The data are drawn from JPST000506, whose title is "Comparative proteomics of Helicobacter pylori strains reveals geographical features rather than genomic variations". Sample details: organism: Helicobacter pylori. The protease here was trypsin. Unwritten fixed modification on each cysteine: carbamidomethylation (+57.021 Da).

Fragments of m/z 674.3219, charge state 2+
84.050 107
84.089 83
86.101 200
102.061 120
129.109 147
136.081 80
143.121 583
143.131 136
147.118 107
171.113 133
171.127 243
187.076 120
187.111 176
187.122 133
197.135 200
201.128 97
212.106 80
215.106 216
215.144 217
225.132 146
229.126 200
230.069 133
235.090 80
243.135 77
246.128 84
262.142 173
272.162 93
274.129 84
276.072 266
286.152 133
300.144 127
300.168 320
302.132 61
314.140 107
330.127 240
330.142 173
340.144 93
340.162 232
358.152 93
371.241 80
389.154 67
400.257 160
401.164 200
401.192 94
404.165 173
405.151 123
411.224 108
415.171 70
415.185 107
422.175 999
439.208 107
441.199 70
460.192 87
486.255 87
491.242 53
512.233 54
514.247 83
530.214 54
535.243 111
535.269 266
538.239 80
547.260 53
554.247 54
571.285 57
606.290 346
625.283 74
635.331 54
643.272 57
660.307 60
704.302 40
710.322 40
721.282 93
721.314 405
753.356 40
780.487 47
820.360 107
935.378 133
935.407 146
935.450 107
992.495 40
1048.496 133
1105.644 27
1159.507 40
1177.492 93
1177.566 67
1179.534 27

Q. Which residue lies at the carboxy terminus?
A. Lysine [K].

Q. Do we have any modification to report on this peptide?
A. Nope.

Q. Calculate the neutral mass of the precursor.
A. Result 1346.629 Da; calc: (m/z − 1.00728) × 2.

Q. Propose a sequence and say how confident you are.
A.
#1 AVELDVDAICDK: 0.99

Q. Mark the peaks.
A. y_3 = 422.175, a_2 = 143.121, y_6 = 721.314, y_5 = 606.290, int(DVD) = 330.127, int(DVDA) = 401.164, y_2 = 262.142, y_3-H2O = 404.165, y_8 = 935.407, b_2 = 171.113, y_9 = 1048.496, b_3 = 300.144, y_3-NH3 = 405.151, y_4 = 535.243, y_1 = 147.118, y_7 = 820.360, a_3 = 272.162, int(DAIC) = 460.192, int(ICD) = 389.154, y_10 = 1177.566, y_6-NH3 = 704.302, y_10-H2O = 1159.507

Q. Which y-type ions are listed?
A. y1, y2, y3, y4, y5, y6, y7, y8, y9 and y10.